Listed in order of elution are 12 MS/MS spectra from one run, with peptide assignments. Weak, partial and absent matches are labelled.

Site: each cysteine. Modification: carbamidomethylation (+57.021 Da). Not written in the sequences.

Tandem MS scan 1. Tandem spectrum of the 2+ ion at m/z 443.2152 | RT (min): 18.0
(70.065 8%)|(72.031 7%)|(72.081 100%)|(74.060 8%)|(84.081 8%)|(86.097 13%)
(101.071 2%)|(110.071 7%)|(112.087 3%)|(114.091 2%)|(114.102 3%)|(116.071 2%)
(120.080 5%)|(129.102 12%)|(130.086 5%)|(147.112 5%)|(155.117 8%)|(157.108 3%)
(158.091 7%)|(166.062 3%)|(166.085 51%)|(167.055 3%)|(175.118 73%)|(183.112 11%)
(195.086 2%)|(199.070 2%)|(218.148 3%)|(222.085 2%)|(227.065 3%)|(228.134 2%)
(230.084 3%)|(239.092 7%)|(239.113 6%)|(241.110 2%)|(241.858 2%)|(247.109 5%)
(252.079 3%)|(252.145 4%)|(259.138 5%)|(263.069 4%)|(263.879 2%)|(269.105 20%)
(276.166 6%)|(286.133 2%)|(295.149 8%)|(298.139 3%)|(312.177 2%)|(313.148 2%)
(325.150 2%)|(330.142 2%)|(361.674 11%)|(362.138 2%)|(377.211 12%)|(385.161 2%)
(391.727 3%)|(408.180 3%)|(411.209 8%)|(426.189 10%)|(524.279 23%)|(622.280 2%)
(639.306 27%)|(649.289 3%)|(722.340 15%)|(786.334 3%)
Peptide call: no peptide assigned
Measured neutral mass: 884.416 Da

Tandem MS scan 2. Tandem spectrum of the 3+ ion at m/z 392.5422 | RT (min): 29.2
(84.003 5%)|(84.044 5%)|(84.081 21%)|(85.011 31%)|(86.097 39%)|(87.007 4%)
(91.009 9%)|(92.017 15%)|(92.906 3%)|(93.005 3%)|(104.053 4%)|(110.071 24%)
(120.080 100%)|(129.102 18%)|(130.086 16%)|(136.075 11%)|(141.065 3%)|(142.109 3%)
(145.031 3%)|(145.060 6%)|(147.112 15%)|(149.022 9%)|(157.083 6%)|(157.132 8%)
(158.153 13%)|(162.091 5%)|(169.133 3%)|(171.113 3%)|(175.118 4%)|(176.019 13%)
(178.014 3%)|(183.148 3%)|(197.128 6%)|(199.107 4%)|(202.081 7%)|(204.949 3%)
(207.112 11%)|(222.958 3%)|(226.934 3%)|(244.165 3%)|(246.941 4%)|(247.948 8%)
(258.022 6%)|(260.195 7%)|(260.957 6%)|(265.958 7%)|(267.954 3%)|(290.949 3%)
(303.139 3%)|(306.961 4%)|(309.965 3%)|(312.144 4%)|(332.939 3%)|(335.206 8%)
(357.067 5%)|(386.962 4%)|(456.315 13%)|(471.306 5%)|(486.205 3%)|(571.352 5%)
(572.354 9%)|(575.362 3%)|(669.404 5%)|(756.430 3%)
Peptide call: FSGGAYHPVLK
Certainty: 0.90
Other candidates: none in contention
Monoisotopic mass: 1174.6135 Da; Backbone bonds with an ion: 4 of 10; Measured neutral mass: 1174.605 Da
Labelled peaks: 120.080 is Imm-F, 86.097 is Imm-L/I, 110.071 is Imm-H, 84.081 is Imm-K-NH3, 129.102 is y1-H2O, 130.086 is y1-NH3, 147.112 is y1, 456.315 is y4, 136.075 is Imm-Y, 207.112 is a2, 202.081 is internal SGG, 260.195 is y2, 145.060 is internal SG, 197.128 is internal PV, 756.430 is y6, 169.133 is internal PV-CO

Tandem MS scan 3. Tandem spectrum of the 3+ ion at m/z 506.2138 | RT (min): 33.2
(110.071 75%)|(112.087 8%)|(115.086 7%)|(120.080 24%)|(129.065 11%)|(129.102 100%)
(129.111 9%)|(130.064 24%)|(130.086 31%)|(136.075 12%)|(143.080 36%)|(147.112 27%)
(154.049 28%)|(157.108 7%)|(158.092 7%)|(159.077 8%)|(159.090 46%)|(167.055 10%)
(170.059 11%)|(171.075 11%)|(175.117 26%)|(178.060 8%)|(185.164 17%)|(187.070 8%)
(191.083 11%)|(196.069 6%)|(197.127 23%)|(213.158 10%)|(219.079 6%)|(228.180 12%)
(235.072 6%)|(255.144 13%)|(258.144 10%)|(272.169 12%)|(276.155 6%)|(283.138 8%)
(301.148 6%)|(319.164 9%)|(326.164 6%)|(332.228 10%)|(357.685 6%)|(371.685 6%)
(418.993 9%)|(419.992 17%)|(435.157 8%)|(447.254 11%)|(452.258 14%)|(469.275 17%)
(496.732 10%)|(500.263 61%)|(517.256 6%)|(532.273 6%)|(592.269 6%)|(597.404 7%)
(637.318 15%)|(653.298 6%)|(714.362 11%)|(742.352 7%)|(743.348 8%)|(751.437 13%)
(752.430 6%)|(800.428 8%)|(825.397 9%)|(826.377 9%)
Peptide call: SM(+15.99)DAGDTWHPMPR
Certainty: 0.90
Other candidates: none in contention
Monoisotopic mass: 1515.6235 Da; Backbone bonds with an ion: 5 of 12; Measured neutral mass: 1515.620 Da
Labelled peaks: 110.071 is Imm-H, 500.263 is y4, 159.090 is Imm-W, 175.117 is y1, 637.318 is y5, 255.144 is y2-NH3, 272.169 is y2, 171.075 is b2-CH4SO, 319.164 is y5^2, 129.111 is Imm-R, 112.087 is Imm-R-NH3, 158.092 is y1-NH3, 157.108 is y1-H2O, 235.072 is b2

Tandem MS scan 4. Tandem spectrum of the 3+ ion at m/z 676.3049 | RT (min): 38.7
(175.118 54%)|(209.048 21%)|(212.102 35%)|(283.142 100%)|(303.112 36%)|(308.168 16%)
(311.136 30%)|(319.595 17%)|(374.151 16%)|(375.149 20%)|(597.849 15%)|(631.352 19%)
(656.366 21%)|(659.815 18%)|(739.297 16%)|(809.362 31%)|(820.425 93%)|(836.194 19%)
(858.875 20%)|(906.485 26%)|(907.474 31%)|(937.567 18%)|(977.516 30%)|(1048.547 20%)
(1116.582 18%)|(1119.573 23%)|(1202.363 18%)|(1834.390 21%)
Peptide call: YFVCNAGEHEPGTFKDR
Certainty: 0.90
Other candidates: none in contention
Monoisotopic mass: 2025.9003 Da; Backbone bonds with an ion: 3 of 16; Measured neutral mass: 2025.893 Da
Labelled peaks: 283.142 is a2, 820.425 is y7, 175.118 is y1, 311.136 is b2

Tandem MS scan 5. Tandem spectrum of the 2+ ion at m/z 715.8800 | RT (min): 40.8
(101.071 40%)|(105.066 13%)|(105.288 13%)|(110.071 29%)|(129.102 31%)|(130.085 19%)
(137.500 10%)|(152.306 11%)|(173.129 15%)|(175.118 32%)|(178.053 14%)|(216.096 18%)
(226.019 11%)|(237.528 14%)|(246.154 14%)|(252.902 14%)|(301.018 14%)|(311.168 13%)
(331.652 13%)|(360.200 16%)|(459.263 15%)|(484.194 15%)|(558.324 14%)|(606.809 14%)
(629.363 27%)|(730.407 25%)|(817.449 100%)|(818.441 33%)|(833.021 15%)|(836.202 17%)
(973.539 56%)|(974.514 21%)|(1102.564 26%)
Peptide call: LSQEGVSTAVVNAR
Certainty: 0.99
Other candidates: none in contention
Monoisotopic mass: 1429.7525 Da; Backbone bonds with an ion: 10 of 13; Measured neutral mass: 1429.745 Da
Labelled peaks: 817.449 is y8, 973.539 is y10, 101.071 is Imm-Q, 175.118 is y1, 629.363 is y6, 1102.564 is y11, 730.407 is y7, 216.096 is internal SQ, 360.200 is y3, 173.129 is a2, 459.263 is y4, 606.809 is y12-H2O^2, 246.154 is y2, 558.324 is y5, 311.168 is b3-H2O

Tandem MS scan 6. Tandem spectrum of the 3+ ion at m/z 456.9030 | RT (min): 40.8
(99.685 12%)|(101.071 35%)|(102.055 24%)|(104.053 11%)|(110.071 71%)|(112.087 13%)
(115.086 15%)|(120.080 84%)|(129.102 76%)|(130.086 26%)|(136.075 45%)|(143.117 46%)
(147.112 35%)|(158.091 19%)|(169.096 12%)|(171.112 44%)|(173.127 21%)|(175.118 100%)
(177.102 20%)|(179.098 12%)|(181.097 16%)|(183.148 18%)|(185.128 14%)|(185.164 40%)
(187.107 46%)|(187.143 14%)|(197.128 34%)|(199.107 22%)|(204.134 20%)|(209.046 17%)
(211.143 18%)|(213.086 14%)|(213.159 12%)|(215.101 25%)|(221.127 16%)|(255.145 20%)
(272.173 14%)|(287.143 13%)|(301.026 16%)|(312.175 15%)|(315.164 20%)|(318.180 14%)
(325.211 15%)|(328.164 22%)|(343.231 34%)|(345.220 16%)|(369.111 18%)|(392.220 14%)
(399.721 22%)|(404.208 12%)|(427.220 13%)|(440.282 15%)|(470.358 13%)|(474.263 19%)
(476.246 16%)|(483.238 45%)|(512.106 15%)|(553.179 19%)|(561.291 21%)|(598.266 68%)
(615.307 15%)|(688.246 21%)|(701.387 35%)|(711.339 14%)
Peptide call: no peptide assigned
Measured neutral mass: 1367.687 Da

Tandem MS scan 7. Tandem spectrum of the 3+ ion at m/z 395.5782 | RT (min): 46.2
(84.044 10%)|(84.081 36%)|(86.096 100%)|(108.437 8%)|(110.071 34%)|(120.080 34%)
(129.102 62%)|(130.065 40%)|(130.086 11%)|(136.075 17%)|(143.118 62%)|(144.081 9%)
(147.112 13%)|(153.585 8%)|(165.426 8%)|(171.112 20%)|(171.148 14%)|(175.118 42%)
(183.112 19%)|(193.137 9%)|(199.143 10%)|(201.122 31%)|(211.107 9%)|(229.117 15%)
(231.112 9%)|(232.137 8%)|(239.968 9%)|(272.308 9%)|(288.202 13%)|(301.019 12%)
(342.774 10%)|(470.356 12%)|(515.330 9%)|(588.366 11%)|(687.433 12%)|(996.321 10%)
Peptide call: unknown
Measured neutral mass: 1183.713 Da

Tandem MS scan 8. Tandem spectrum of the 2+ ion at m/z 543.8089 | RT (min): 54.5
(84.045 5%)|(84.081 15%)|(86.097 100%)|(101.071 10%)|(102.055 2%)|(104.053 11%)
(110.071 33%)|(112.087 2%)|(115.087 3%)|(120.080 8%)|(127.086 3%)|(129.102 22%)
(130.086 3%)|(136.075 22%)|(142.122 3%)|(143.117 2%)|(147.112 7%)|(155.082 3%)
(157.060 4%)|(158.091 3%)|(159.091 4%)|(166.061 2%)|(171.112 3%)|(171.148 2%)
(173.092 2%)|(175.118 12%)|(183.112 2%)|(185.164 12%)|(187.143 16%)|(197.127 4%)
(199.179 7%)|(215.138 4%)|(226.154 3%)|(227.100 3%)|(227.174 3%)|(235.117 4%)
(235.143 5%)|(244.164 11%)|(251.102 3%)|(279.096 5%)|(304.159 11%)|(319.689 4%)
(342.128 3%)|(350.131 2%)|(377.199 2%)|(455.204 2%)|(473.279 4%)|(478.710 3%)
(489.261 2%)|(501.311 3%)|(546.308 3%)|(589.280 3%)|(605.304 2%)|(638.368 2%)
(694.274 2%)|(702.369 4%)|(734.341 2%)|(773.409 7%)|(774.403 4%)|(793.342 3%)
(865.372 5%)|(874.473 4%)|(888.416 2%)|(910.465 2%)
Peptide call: KALEELVER
Certainty: 0.40
Other candidates: none in contention
Measured neutral mass: 1085.603 Da
Labelled peaks: 86.097 is Imm-L/I, 84.081 is Imm-K-NH3, 175.118 is y1, 304.159 is y2, 84.045 is Imm-E-H2O, 774.403 is y6, 158.091 is y1-NH3, 112.087 is Imm-R-NH3, 183.112 is b2-NH3, 102.055 is Imm-E

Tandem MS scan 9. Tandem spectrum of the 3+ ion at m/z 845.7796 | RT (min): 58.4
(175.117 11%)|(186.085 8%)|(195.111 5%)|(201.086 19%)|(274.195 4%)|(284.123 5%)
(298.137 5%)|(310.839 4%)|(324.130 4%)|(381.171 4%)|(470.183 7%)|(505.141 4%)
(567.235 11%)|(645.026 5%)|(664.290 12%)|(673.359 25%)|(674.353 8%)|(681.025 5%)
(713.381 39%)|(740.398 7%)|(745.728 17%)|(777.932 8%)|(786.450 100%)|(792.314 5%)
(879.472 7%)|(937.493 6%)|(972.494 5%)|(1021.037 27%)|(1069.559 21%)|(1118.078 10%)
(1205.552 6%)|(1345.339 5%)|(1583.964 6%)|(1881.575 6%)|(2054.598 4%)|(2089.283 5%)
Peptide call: unidentified
Measured neutral mass: 2534.317 Da

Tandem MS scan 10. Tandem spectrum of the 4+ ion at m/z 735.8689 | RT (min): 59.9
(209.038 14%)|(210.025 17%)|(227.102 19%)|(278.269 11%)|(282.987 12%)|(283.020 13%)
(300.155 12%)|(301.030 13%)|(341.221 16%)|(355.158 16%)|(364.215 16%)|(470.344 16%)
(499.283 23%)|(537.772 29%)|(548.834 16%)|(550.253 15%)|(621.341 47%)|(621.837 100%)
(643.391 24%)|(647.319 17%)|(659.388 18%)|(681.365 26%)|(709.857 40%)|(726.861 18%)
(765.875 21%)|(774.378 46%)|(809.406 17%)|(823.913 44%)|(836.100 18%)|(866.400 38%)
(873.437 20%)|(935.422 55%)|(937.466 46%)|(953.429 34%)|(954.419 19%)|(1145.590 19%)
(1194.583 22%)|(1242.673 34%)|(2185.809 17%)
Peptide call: no peptide assigned
Measured neutral mass: 2939.446 Da

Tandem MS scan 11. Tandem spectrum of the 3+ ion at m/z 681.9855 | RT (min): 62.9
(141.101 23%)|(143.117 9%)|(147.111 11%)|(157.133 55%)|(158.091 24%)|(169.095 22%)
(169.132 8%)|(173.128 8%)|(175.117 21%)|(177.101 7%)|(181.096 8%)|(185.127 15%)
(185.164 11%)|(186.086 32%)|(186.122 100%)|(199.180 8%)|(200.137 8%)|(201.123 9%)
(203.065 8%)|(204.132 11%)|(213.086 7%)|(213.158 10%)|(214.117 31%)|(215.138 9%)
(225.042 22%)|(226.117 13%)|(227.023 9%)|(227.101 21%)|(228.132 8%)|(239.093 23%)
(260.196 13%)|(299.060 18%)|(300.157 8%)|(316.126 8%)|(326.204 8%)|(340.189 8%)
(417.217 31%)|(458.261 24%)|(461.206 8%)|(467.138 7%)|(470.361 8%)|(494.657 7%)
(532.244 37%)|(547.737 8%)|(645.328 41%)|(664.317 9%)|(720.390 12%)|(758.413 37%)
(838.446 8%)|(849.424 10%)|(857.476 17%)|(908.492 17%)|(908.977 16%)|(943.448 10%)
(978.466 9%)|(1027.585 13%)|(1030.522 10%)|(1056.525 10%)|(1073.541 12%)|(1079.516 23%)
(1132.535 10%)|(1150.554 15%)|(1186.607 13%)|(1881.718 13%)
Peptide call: no peptide assigned
Measured neutral mass: 2042.935 Da

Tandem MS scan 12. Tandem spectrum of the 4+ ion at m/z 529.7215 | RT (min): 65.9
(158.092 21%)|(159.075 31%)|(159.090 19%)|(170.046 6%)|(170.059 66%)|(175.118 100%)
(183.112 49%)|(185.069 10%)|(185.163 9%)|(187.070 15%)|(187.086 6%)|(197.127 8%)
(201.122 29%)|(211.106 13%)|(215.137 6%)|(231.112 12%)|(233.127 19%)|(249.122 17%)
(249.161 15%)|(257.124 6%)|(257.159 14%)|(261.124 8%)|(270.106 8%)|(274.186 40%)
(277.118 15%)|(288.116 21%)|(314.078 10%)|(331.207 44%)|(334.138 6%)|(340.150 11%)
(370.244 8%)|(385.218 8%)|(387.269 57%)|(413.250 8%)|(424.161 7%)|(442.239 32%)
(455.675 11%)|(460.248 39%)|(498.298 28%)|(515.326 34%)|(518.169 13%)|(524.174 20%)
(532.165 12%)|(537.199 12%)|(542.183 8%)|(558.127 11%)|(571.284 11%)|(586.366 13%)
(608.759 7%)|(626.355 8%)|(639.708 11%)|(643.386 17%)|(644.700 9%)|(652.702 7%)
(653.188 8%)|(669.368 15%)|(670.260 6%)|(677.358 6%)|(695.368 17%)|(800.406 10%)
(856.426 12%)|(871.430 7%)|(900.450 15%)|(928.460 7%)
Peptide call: none found
Measured neutral mass: 2114.857 Da

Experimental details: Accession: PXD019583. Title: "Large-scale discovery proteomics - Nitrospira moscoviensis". Source organism: Nitrospira moscoviensis. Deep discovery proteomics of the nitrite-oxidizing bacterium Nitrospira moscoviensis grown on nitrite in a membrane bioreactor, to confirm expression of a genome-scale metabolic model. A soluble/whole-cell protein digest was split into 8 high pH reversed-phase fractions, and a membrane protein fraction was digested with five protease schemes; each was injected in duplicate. Recorded for this sample: run type: fraction series; strain: M-1; genome: NZ_CP011801.1; material: cells; medium: NOB mineral salts medium with nitrite; setting: membrane bioreactor, steady state; extract: soluble protein fraction, high pH reversed-phase fractionated; fraction: high pH fraction 4. Proteins were cut into peptides with trypsin. For these measurements the instrument was Q Exactive.